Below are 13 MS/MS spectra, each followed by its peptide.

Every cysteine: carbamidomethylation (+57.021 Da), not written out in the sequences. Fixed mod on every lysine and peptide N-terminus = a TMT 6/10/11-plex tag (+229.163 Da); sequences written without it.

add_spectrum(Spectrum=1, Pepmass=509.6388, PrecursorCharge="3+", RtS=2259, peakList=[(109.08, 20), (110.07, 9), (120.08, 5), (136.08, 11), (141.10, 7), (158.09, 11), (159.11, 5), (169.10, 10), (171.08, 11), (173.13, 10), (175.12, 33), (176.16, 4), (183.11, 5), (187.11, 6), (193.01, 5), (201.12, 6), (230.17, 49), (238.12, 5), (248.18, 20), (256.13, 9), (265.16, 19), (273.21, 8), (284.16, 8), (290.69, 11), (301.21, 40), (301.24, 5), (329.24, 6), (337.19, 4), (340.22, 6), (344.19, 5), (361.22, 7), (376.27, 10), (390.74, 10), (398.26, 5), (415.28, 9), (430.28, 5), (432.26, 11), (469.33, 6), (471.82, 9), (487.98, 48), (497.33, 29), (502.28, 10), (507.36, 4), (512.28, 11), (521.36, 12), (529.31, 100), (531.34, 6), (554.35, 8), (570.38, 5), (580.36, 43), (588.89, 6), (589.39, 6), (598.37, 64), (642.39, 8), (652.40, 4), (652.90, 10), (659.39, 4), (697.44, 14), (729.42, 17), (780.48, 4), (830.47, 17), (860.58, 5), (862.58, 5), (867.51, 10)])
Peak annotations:
m/z 141.10: int(PA-CO)
m/z 158.09: y1-NH3
m/z 159.11: int(SV-CO)
m/z 169.10: int(PA)
m/z 173.13: int(VT-CO)
m/z 175.12: y1
m/z 183.11: int(VT-H2O)
m/z 187.11: int(SV)
m/z 201.12: int(VT)
m/z 230.17: tag ion
m/z 238.12: int(PAS-H2O)
m/z 256.13: int(PAS)
m/z 265.16: y5²⁺
m/z 273.21: a1
m/z 301.21: b1
m/z 344.19: y3-NH3
m/z 361.22: y3
m/z 398.26: b2
m/z 432.26: y4
m/z 469.33: a3
m/z 497.33: b3
m/z 512.28: y5-NH3
m/z 529.31: y5
m/z 570.38: a4
m/z 580.36: b4-H2O
m/z 598.37: b4
m/z 642.39: y6
m/z 697.44: b5
m/z 729.42: y7
m/z 780.48: b6-H2O
m/z 830.47: y8
m/z 867.51: b7-H2O
Proposed peptide: APVTVTSLPASVR, 99%
Chemical formula: C65[13C]4H120N17[15N]O20
Mass error: -5.6 ppm
Matched intensity: 66%
Cleavages seen: 11 of 12
From protein: Host cell factor 1 (Hcfc1, Q61191)
Taxon: Mus musculus

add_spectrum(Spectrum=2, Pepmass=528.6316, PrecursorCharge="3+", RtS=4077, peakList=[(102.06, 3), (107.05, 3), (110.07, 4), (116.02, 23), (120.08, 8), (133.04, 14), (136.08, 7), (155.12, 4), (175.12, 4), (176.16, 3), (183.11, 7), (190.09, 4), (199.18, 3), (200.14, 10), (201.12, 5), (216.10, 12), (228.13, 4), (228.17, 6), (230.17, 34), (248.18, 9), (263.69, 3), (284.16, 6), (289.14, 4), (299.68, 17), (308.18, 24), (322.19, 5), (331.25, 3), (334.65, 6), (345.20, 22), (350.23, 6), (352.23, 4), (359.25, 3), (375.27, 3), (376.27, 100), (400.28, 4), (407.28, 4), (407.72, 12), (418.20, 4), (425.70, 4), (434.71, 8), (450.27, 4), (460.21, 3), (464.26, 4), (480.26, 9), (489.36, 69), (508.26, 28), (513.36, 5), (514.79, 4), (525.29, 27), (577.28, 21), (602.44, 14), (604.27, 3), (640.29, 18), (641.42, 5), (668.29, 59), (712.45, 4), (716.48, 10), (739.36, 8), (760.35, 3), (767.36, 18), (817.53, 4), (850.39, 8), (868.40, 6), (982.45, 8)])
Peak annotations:
m/z 133.04: immonium C(cam)
m/z 136.08: immonium Y
m/z 183.11: int(VT-H2O)
m/z 200.14: int(NL-CO)
m/z 201.12: int(VT)
m/z 216.10: int(TN)
m/z 228.13: int(NL)
m/z 230.17: tag ion
m/z 345.20: b1
m/z 359.25: y1-NH3
m/z 376.27: y1
m/z 480.26: a2
m/z 489.36: y2
m/z 508.26: b2
m/z 602.44: y3
m/z 640.29: a3
m/z 668.29: b3
m/z 716.48: y4
m/z 739.36: a4
m/z 767.36: b4
m/z 817.53: y5
m/z 850.39: b5-H2O
m/z 868.40: b5
m/z 982.45: b6
Proposed peptide: DYCVTNLIK, 99%
Chemical formula: C65[13C]8H120N14[15N]2O20S
Mass error: -4.1 ppm
Matched intensity: 63%
Cleavages seen: 8 of 8
From protein: Interferon gamma inducible protein 47 (Ifi47, Q99M59)
Taxon: Mus musculus

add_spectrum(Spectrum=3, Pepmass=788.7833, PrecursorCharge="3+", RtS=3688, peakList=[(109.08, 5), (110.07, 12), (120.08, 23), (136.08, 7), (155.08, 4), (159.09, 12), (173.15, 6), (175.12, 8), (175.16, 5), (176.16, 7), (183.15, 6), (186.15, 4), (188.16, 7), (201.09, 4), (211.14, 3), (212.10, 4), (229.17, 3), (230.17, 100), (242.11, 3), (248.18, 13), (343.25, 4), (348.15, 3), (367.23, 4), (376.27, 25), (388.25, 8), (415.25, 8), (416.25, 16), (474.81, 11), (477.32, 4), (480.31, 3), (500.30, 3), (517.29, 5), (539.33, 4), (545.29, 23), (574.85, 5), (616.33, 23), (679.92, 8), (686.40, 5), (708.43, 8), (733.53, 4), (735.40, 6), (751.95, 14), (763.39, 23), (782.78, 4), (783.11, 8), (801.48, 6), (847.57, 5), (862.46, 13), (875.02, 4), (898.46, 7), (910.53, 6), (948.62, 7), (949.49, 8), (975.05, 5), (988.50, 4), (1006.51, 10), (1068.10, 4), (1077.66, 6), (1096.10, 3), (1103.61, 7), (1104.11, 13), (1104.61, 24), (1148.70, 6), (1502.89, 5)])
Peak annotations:
m/z 120.08: immonium F
m/z 155.08: int(GP)
m/z 159.09: immonium W
m/z 183.15: int(PL-CO)
m/z 201.09: int(EA)
m/z 211.14: int(PL)
m/z 230.17: tag ion
m/z 242.11: int(SGP)
m/z 348.15: int(EAF)
m/z 376.27: y1
m/z 388.25: a1
m/z 416.25: b1
m/z 474.81: y4²⁺
m/z 517.29: a2
m/z 539.33: y5²⁺
m/z 545.29: b2
m/z 574.85: y6²⁺
m/z 616.33: b3
m/z 679.92: y8²⁺
m/z 708.43: y9²⁺
m/z 733.53: y2
m/z 735.40: a4
m/z 751.95: y10²⁺
m/z 763.39: b4
m/z 782.78: p-H2O³⁺
m/z 783.11: p-NH3³⁺
m/z 801.48: y11²⁺
m/z 847.57: y3
m/z 862.46: b5
m/z 875.02: y12²⁺
m/z 910.53: y13²⁺
m/z 948.62: y4
m/z 949.49: b6
m/z 975.05: y14²⁺
m/z 988.50: b7-H2O
m/z 1006.51: b7
m/z 1077.66: y5
m/z 1148.70: y6
m/z 1502.89: y10
Proposed peptide: WEAFVSGPLAETNKK, 99%
Chemical formula: C101[13C]12H177N22[15N]3O29
Mass error: -7.5 ppm
Matched intensity: 72%
Cleavages seen: 13 of 14
From protein: Serine/threonine-protein phosphatase 6 regulatory subunit 1 (Ppp6r1, Q7TSI3)
Taxon: Mus musculus

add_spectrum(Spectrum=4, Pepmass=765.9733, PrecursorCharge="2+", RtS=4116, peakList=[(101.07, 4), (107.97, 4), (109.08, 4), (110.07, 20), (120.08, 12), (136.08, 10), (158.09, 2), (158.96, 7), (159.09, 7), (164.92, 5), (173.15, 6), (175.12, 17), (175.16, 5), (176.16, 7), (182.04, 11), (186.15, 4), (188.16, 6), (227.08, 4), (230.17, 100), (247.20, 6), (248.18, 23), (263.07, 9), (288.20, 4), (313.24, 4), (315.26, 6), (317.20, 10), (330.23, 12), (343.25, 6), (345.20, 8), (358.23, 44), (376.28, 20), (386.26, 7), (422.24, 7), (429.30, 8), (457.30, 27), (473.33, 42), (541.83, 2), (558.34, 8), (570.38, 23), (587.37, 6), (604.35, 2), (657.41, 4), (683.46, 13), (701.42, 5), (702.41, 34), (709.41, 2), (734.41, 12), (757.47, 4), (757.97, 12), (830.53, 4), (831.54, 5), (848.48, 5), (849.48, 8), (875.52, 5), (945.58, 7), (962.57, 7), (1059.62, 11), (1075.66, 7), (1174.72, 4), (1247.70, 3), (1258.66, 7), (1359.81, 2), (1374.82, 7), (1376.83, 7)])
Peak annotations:
m/z 101.07: immonium Q
m/z 120.08: immonium F
m/z 230.17: tag ion
m/z 330.23: a1
m/z 358.23: b1
m/z 376.28: y1
m/z 429.30: a2
m/z 457.30: b2
m/z 473.33: y2
m/z 570.38: b3
m/z 587.37: y3
m/z 683.46: b4
m/z 701.42: y4
m/z 830.53: b5
m/z 848.48: y5
Proposed peptide: QVLLFNNPK, 99%
Chemical formula: C66[13C]8H121N15[15N]2O17
Mass error: -1.0 ppm
Matched intensity: 47%
Cleavages seen: 8 of 8

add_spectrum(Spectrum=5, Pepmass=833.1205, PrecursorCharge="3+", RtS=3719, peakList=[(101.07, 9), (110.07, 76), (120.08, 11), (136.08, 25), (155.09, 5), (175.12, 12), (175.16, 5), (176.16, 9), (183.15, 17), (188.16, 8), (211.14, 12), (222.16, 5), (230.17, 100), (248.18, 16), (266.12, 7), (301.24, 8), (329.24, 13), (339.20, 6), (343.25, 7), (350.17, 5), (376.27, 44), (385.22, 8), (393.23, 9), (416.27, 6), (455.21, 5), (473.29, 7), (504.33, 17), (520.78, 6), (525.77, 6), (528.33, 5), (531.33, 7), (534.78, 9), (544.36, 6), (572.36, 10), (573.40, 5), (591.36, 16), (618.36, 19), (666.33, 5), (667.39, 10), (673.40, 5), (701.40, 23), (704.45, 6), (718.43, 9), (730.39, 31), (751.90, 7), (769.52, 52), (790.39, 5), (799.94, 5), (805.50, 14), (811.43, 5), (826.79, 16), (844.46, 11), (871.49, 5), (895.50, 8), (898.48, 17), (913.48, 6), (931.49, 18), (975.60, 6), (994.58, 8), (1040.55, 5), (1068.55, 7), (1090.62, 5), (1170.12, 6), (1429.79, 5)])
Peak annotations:
m/z 101.07: immonium Q
m/z 110.07: immonium H
m/z 230.17: tag ion
m/z 376.27: y1
m/z 455.21: int(PIED)
m/z 504.33: y2
m/z 525.77: b8-H2O²⁺
m/z 531.33: b3
m/z 534.78: b8²⁺
m/z 591.36: y3
m/z 618.36: b4
m/z 704.45: y4
m/z 790.39: b13²⁺
m/z 805.50: y5
m/z 844.46: b6
m/z 913.48: b7-H2O
m/z 931.49: b7
m/z 975.60: y7
m/z 1040.55: y17²⁺
m/z 1068.55: b8
m/z 1090.62: y8
m/z 1429.79: y11
Proposed peptide: TSLSPESHPIEDGITLSQK, 99%
Chemical formula: C103[13C]8H183N25[15N]2O37
Mass error: -3.2 ppm
Matched intensity: 47%
Cleavages seen: 14 of 18
From protein: PWWP domain-containing DNA repair factor 3A (Pwwp3a, Q6DID5)
Taxon: Mus musculus

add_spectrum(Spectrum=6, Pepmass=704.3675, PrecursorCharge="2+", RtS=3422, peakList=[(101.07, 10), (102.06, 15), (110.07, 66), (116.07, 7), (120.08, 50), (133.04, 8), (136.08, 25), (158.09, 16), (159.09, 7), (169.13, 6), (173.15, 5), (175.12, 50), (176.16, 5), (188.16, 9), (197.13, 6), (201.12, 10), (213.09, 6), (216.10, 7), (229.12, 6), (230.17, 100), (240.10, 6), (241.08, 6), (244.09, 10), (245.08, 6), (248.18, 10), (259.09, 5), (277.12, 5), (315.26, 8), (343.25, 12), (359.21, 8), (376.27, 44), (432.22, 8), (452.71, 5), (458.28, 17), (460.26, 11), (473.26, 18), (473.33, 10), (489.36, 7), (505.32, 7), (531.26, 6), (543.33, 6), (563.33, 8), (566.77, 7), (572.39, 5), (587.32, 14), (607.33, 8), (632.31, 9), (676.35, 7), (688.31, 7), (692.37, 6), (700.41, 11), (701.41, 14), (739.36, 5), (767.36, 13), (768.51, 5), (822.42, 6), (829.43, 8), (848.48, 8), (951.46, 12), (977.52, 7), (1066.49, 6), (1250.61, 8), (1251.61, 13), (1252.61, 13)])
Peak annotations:
m/z 101.07: immonium Q
m/z 102.06: immonium E
m/z 120.08: immonium F
m/z 158.09: y1-NH3
m/z 175.12: y1
m/z 230.17: tag ion
m/z 315.26: a1
m/z 343.25: b1
m/z 432.22: y3
m/z 458.28: b2
m/z 587.32: b3
m/z 700.41: b4
Proposed peptide: LDELFEQER, 99%
Chemical formula: C59[13C]4H99N14[15N]O21
Mass error: -2.8 ppm
Matched intensity: 38%
Cleavages seen: 6 of 8
From protein: CXXC-type zinc finger protein 1 (Cxxc1, Q9CWW7)
Taxon: Mus musculus

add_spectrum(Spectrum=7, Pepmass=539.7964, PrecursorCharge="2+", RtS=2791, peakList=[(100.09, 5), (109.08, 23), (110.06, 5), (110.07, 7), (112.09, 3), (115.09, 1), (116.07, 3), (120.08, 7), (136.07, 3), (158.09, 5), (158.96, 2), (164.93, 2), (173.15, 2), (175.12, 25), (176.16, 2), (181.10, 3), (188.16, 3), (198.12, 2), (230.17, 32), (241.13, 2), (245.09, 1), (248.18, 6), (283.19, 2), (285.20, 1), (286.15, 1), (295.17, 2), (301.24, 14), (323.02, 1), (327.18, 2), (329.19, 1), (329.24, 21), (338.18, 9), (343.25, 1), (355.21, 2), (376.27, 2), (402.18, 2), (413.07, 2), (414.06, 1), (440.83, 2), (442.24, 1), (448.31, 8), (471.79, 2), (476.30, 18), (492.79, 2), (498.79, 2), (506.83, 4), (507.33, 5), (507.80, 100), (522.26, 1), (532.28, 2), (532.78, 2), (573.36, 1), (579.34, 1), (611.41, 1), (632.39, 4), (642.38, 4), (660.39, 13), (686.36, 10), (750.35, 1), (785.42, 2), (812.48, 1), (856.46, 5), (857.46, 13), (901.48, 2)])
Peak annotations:
m/z 112.09: immonium R-NH3
m/z 120.08: immonium F
m/z 158.09: y1-NH3
m/z 175.12: y1
m/z 230.17: tag ion
m/z 301.24: a1
m/z 329.24: b1
m/z 355.21: y3-CH4SO
m/z 402.18: y3-NH3
m/z 442.24: y4-CH4SO
m/z 448.31: a2
m/z 476.30: b2
m/z 507.80: p-CH4SO²⁺
m/z 573.36: b3
m/z 632.39: a4
m/z 642.38: b4-H2O
m/z 660.39: b4
m/z 686.36: y6-CH4SO
m/z 750.35: y6
Proposed peptide: VFPSPM(ox)R, 95%
Chemical formula: C46[13C]4H80N11[15N]O12S
Mass error: -5.7 ppm
Matched intensity: 65%
Cleavages seen: 5 of 6
From protein: Inactive phospholipase C-like protein 2 (Plcl2, Q8K394)
Taxon: Mus musculus

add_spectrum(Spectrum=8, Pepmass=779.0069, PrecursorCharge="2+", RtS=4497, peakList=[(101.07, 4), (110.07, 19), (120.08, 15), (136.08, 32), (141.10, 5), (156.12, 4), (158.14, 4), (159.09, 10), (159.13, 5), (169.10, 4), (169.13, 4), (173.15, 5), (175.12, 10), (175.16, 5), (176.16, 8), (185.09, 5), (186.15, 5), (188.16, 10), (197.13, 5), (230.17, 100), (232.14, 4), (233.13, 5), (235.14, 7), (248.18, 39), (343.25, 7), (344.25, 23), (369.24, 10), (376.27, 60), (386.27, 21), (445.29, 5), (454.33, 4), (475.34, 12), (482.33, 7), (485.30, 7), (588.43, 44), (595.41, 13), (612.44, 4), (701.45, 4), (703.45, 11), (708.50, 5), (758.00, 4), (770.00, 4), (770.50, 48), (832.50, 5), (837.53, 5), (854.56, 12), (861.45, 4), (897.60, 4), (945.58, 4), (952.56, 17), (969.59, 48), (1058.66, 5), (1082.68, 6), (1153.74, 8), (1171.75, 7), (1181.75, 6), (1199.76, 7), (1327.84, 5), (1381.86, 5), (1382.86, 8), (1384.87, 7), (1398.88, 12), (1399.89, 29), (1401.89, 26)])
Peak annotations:
m/z 230.17: tag ion
m/z 376.27: y1
m/z 386.27: b1
m/z 475.34: y2
m/z 482.33: b2-NH3
m/z 485.30: b6²⁺
m/z 588.43: y3
m/z 595.41: b3-NH3
m/z 612.44: b3
m/z 703.45: y4
m/z 708.50: b4-NH3
m/z 770.00: p-H2O²⁺
m/z 770.50: p-NH3²⁺
m/z 832.50: y5
m/z 837.53: b5-NH3
m/z 854.56: b5
m/z 945.58: y6
m/z 952.56: b6-NH3
m/z 969.59: b6
m/z 1058.66: y7
m/z 1082.68: b7
m/z 1153.74: y8-H2O
m/z 1171.75: y8
m/z 1181.75: b8
Proposed peptide: RLLLEDLVK, 99%
Chemical formula: C66[13C]8H131N15[15N]2O18
Mass error: -4.8 ppm
Matched intensity: 55%
Cleavages seen: 8 of 8
From protein: Acetyl-CoA carboxylase 1 (Acaca, Q5SWU9)
Taxon: Mus musculus

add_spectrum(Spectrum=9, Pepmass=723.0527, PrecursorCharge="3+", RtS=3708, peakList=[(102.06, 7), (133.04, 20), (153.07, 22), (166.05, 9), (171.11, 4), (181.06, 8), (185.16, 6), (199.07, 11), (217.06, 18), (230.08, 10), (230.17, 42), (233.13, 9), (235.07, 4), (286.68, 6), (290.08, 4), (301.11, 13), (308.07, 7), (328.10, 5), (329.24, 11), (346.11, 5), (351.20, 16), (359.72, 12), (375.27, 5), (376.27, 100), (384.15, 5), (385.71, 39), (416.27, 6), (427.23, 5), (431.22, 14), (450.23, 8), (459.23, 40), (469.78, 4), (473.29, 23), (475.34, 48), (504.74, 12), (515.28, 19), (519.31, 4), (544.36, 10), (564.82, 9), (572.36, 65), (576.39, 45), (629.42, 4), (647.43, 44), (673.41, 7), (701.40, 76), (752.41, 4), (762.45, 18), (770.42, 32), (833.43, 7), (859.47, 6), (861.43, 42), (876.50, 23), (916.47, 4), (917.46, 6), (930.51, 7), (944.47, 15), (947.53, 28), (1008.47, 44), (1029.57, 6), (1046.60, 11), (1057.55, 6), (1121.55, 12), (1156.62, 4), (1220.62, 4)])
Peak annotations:
m/z 102.06: immonium E
m/z 133.04: immonium C(cam)
m/z 171.11: int(VA)
m/z 230.08: int(ND)
m/z 230.17: tag ion
m/z 290.08: int(EC)
m/z 301.11: int(AND)
m/z 308.07: int(CM(ox))
m/z 329.24: b1
m/z 376.27: y1
m/z 416.27: b2
m/z 473.29: b3
m/z 475.34: y2
m/z 544.36: a4
m/z 572.36: b4
m/z 576.39: y3
m/z 629.42: y4-H2O
m/z 647.43: y4
m/z 673.41: a5
m/z 701.40: b5
m/z 762.45: y5
m/z 833.43: a6
m/z 859.47: y6-NH3
m/z 861.43: b6
m/z 876.50: y6
m/z 930.51: y7-NH3
m/z 944.47: b7-CH4SO
m/z 947.53: y7
m/z 1008.47: b7
m/z 1029.57: y8-NH3
m/z 1046.60: y8
m/z 1057.55: b8-CH4SO
m/z 1121.55: b8
m/z 1156.62: b9-CH4SO
m/z 1220.62: b9
Proposed peptide: VSGVECM(ox)IVANDATVK, 99%
Chemical formula: C86[13C]8H161N21[15N]2O30S2
Mass error: -3.1 ppm
Matched intensity: 70%
Cleavages seen: 15 of 15
From protein: Methylcrotonoyl-CoA carboxylase beta chain, mitochondrial (Mccc2, Q3ULD5)
Taxon: Mus musculus

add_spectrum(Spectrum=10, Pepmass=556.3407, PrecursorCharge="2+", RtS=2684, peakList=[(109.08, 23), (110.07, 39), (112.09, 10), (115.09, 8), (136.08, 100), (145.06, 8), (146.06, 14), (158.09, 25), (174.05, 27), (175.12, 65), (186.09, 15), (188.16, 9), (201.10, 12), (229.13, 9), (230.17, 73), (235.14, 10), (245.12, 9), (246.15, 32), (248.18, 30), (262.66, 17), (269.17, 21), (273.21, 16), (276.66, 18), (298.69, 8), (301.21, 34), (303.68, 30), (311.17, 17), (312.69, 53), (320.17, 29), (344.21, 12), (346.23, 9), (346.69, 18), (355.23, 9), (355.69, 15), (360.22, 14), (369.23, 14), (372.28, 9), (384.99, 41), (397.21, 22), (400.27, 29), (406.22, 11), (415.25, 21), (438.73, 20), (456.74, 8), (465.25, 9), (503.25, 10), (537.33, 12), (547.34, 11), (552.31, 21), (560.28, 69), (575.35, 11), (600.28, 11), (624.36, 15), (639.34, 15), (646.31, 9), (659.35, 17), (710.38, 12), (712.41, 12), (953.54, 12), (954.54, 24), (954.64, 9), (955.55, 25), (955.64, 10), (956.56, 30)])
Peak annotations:
m/z 110.07: immonium H
m/z 112.09: immonium R-NH3
m/z 158.09: y1-NH3
m/z 175.12: y1
m/z 230.17: tag ion
m/z 245.12: y2-NH3
m/z 273.21: a1
m/z 301.21: b1
m/z 303.68: b4-H2O²⁺
m/z 312.69: b4²⁺
m/z 360.22: b5-H2O²⁺
m/z 369.23: b5²⁺
m/z 372.28: a2
m/z 400.27: b2
m/z 537.33: b3
m/z 547.34: p-H2O²⁺
m/z 575.35: y5
m/z 624.36: b4
m/z 712.41: y6
Proposed peptide: AVHSLLSR, 99%
Chemical formula: C46[13C]4H87N14[15N]O13
Mass error: -3.9 ppm
Matched intensity: 35%
Cleavages seen: 6 of 7
From protein: Transformation/transcription domain-associated protein (Trrap, Q80YV3)
Taxon: Mus musculus

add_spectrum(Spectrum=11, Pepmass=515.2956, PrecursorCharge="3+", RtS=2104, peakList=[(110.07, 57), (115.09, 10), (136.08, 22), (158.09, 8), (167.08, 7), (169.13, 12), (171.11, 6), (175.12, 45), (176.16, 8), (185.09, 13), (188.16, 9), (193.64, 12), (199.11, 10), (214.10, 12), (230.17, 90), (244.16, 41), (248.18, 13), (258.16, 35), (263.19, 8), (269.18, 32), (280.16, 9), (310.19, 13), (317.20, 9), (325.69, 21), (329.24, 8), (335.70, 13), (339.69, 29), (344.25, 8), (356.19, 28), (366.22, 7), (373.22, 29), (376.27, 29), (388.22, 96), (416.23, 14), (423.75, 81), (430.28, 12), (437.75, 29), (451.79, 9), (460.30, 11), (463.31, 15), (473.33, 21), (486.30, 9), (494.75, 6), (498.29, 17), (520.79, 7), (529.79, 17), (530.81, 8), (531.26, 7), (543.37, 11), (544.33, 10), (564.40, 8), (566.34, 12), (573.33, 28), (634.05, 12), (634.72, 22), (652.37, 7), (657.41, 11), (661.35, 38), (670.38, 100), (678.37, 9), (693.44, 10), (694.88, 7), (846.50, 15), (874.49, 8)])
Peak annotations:
m/z 136.08: immonium Y
m/z 158.09: y1-NH3
m/z 167.08: int(PS-H2O)
m/z 171.11: int(PT-CO)
m/z 175.12: y1
m/z 185.09: int(PS)
m/z 193.64: b1²⁺
m/z 199.11: int(PT)
m/z 230.17: tag ion
m/z 258.16: b2²⁺
m/z 335.70: y6²⁺
m/z 339.69: b3²⁺
m/z 356.19: y3-NH3
m/z 373.22: y3
m/z 388.22: b4²⁺
m/z 437.75: b5²⁺
m/z 486.30: y4
m/z 498.29: b2-NH3
m/z 520.79: b7-H2O²⁺
m/z 529.79: b7²⁺
m/z 573.33: y5
m/z 652.37: y6-H2O
m/z 661.35: b3-NH3
m/z 670.38: y6
m/z 678.37: b3
m/z 846.50: a5
m/z 874.49: b5
Proposed peptide: REYPVPSLPTR, 99%
Chemical formula: C67[13C]4H115N18[15N]O19
Mass error: -4.6 ppm
Matched intensity: 55%
Cleavages seen: 9 of 10
From protein: Hematopoietic lineage cell-specific protein (Hcls1, P49710)
Taxon: Mus musculus

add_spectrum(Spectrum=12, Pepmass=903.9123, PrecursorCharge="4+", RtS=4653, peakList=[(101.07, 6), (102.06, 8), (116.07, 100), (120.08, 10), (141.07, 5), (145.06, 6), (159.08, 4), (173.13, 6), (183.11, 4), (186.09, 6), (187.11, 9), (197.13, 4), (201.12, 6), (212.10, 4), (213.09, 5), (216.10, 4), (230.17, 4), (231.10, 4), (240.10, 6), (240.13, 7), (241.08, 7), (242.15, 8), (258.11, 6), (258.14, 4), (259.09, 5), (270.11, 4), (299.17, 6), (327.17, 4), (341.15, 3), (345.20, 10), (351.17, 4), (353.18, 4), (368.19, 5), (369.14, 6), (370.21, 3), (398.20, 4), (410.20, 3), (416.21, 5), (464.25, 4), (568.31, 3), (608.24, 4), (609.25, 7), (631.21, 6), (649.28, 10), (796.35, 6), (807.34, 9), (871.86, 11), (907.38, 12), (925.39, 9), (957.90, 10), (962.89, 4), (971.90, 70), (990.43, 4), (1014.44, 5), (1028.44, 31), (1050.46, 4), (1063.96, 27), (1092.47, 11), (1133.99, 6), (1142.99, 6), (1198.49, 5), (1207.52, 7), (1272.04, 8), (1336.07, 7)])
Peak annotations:
m/z 101.07: immonium Q
m/z 102.06: immonium E
m/z 116.07: y1
m/z 120.08: immonium F
m/z 141.07: int(GT-H2O)
m/z 145.06: int(SG)
m/z 159.08: int(GT)
m/z 173.13: int(LS-CO)
m/z 183.11: int(LS-H2O)
m/z 186.09: int(QG)
m/z 187.11: y2
m/z 201.12: int(LS)
m/z 213.09: int(TE-H2O)
m/z 216.10: int(SGA)
m/z 230.17: tag ion
m/z 231.10: int(TE)
m/z 240.10: int(EQ-H2O)
m/z 240.13: int(GLS-H2O)
m/z 241.08: int(EE-H2O)
m/z 242.15: int(QL)
m/z 258.11: int(EQ)
m/z 258.14: int(GLS)
m/z 259.09: int(EE)
m/z 299.17: int(LQG)
m/z 345.20: b1
m/z 370.21: int(QLQ)
m/z 649.28: b4
m/z 796.35: b5
m/z 807.34: b13²⁺
m/z 871.86: b14²⁺
m/z 907.38: b15²⁺
m/z 925.39: b6
m/z 962.89: b16-H2O²⁺
m/z 971.90: b16²⁺
m/z 1028.44: b17²⁺
m/z 1063.96: b18²⁺
m/z 1092.47: b19²⁺
m/z 1133.99: b20-H2O²⁺
m/z 1142.99: b20²⁺
m/z 1198.49: b9
m/z 1207.52: b21²⁺
m/z 1272.04: b22²⁺
m/z 1336.07: b23²⁺
Proposed peptide: DSGCFEGSESGRDEAELAGTEEQLQGLSLSGAP, 99%
Chemical formula: C145[13C]4H235N40[15N]O61S
Mass error: -4.7 ppm
Matched intensity: 83%
Cleavages seen: 18 of 32
From protein: SAM and SH3 domain-containing protein 3 (Sash3, Q8K352)
Taxon: Mus musculus

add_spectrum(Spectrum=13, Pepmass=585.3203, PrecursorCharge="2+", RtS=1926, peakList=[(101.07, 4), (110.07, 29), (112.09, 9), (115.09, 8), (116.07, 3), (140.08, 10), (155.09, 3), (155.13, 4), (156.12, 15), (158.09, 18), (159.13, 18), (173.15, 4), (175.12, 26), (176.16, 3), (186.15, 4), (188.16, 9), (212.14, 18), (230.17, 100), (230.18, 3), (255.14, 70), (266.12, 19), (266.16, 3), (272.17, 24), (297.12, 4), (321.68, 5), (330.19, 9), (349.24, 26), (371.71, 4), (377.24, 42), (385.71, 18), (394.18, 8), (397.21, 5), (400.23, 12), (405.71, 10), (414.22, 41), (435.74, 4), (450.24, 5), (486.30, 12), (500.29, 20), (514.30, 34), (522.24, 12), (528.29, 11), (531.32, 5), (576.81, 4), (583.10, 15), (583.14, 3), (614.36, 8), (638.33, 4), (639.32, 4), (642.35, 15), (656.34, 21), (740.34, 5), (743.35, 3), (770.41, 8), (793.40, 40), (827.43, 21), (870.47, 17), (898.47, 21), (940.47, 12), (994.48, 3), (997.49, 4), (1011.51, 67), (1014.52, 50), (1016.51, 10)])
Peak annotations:
m/z 101.07: immonium Q
m/z 110.07: immonium H
m/z 112.09: immonium R-NH3
m/z 158.09: y1-NH3
m/z 175.12: y1
m/z 230.17: tag ion
m/z 255.14: y2-NH3
m/z 266.12: int(HQ)
m/z 272.17: y2
m/z 349.24: a1
m/z 377.24: b1
m/z 385.71: b4²⁺
m/z 394.18: int(HQQ)
m/z 397.21: y7²⁺
m/z 400.23: y4
m/z 405.71: b5-NH3²⁺
m/z 414.22: b5²⁺
m/z 486.30: a2
m/z 514.30: b2
m/z 528.29: y5
m/z 576.81: p-NH3²⁺
m/z 614.36: a3
m/z 639.32: y6-NH3
m/z 642.35: b3
m/z 656.34: y6
m/z 770.41: b4
m/z 793.40: y7
m/z 827.43: b5
m/z 870.47: a6
m/z 898.47: b6
Proposed peptide: FHQQGAPR, 99%
Chemical formula: C49[13C]4H81N16[15N]O13
Mass error: -3.7 ppm
Matched intensity: 66%
Cleavages seen: 7 of 7
From protein: Lamin-B1 (Lmnb1, P14733)
Taxon: Mus musculus

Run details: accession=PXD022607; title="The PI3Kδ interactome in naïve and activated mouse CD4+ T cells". Sample origin: Mus musculus. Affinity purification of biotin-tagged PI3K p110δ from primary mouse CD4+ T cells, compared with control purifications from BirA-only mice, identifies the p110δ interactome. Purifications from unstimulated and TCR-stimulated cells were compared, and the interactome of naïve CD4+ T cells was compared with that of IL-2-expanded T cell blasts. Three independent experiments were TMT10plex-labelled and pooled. Recorded for this sample: material: CD4+ T cell blasts; extract: streptavidin affinity purification; mixed: p110δ-AviTag vs control pull-down, unstimulated vs TCR-stimulated. Peptides were produced with trypsin as the protease. Instrument: Q Exactive Plus, HCD.